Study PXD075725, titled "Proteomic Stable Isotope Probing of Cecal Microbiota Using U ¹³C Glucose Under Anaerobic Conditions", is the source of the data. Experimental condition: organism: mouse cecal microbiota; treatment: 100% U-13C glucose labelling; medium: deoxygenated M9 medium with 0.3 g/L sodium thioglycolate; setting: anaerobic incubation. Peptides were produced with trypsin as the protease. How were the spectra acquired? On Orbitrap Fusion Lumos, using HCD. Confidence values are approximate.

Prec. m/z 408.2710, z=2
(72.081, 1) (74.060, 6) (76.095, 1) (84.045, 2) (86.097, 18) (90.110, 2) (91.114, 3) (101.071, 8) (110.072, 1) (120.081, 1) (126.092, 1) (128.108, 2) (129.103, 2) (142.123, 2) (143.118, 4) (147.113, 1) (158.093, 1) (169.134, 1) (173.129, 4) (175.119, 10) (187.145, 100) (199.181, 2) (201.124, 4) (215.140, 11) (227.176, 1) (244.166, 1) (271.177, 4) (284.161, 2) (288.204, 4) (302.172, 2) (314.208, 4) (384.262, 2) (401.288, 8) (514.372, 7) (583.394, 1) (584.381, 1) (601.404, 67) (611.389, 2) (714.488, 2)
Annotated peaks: 74.060 a1+, 86.097 imm. L/I, 158.093 y1-NH3+, 173.129 LS-CO internal, 175.119 y1+, 187.145 a2+, 199.181 LL-CO internal, 201.124 LS internal, 215.140 b2+, 227.176 LL internal, 271.177 y2-NH3+, 284.161 b3-H2O+, 288.204 y2+, 302.172 b3+, 314.208 LSL internal, 384.262 y3-NH3+, 401.288 y3+, 514.372 y4+, 583.394 y5-H2O+, 584.381 y5-NH3+, 601.404 y5+, 714.488 y6+
Best match: TLSLLLR
Confidence: 0.98
Runners-up: -
PTMs: none
Precursor mass error: -0.2 ppm
Explained intensity: 88%
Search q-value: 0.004